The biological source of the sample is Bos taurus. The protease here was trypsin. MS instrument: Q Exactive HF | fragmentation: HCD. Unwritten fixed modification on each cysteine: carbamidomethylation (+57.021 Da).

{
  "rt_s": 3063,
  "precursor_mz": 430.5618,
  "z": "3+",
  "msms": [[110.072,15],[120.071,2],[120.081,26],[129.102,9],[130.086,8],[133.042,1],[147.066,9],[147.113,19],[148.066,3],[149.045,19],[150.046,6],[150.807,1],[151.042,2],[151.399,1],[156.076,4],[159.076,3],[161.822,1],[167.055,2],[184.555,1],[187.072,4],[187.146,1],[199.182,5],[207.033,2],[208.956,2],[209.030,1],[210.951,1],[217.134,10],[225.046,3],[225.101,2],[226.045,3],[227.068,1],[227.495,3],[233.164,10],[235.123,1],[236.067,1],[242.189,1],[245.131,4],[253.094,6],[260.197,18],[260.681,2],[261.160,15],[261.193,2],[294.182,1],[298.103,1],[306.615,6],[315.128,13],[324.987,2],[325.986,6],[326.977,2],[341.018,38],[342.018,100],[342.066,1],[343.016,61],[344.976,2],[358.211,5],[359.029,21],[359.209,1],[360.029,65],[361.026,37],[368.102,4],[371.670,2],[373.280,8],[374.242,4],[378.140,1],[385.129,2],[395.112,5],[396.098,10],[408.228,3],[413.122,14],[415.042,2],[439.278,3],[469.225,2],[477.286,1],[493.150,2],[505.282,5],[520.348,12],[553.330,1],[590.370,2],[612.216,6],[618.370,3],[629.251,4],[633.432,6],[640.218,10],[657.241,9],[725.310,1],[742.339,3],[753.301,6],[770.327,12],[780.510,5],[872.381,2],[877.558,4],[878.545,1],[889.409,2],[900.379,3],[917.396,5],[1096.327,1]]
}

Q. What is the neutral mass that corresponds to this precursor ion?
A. M = (m/z − 1.00728) × 3 = 1288.664 Da.

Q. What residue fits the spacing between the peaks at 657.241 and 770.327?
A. Gap: 113.086 | Match: leucine or isoleucine (L/I) | Residue mass: 113.084

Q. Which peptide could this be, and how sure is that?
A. CDHPFLFLIK (99%)

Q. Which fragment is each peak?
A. H immonium 110.072, F immonium 120.081, y_1-H2O 129.102, y_1-NH3 130.086, a_1 133.042, y_1 147.113, y_3²⁺ 187.146, y_2 260.197, y_4²⁺ 260.681, int. PFL 358.211, y_3 373.280, int. LFL 374.242, a_3 385.129, b_3-H2O 395.112, int. FLF 408.228, b_3 413.122, y_7²⁺ 439.278, int. PFLF 505.282, y_4 520.348, a_5 629.251, y_5 633.432, b_5 657.241, a_6 742.339, b_6 770.327, y_6 780.510, y_7 877.558, b_7 917.396

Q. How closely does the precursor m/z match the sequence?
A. The m/z calculates to 430.5619, so the error is -0.2 ppm.